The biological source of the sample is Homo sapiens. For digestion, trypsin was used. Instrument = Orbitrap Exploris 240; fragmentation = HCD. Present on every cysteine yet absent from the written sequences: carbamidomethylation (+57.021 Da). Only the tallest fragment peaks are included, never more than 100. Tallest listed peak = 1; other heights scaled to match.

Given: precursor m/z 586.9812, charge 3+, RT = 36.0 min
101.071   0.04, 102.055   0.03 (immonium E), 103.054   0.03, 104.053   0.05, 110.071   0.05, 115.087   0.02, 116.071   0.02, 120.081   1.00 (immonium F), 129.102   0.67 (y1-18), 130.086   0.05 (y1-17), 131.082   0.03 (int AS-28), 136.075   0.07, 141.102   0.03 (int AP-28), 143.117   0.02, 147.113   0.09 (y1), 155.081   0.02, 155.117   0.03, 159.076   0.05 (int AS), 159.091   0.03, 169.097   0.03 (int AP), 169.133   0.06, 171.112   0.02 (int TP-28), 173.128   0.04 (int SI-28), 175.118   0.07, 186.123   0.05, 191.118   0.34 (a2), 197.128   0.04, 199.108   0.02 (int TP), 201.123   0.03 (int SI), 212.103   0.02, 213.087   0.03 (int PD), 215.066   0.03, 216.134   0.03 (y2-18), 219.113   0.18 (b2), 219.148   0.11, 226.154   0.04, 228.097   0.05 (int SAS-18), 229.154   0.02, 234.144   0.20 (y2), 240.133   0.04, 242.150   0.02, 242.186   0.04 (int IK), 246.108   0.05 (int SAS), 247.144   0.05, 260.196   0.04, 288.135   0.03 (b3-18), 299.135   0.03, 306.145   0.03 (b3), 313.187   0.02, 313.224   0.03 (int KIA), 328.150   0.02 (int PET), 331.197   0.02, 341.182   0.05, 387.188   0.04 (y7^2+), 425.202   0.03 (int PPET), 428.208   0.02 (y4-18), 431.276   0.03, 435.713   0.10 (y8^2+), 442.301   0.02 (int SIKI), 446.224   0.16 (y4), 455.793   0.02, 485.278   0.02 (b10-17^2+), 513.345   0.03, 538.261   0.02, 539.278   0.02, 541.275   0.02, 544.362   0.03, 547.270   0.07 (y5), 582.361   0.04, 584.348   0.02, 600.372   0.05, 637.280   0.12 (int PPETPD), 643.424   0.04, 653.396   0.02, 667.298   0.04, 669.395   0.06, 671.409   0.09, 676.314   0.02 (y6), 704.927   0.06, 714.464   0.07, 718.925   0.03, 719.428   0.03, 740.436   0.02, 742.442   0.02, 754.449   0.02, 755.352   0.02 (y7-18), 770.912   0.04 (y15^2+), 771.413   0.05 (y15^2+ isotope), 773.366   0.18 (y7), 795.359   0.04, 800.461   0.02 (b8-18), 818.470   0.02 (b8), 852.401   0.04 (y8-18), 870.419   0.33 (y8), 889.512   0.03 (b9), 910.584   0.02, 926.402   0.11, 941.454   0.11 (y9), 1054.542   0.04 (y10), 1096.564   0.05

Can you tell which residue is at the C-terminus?
Lysine, symbol K.

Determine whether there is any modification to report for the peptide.
Nope.

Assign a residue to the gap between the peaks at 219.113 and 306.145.
The separation is 87.032, consistent with serine (S) at residue mass 87.032.

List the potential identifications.
FASASIKIAPPETPDSK
Estimated probability: 0.99

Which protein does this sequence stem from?
Insulin-like growth factor 2 mRNA-binding protein 1 (IGF2BP1, Q9NZI8), residues 434 to 450.

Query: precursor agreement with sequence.
Theoretical m/z 586.9806; mass error +1.0 ppm.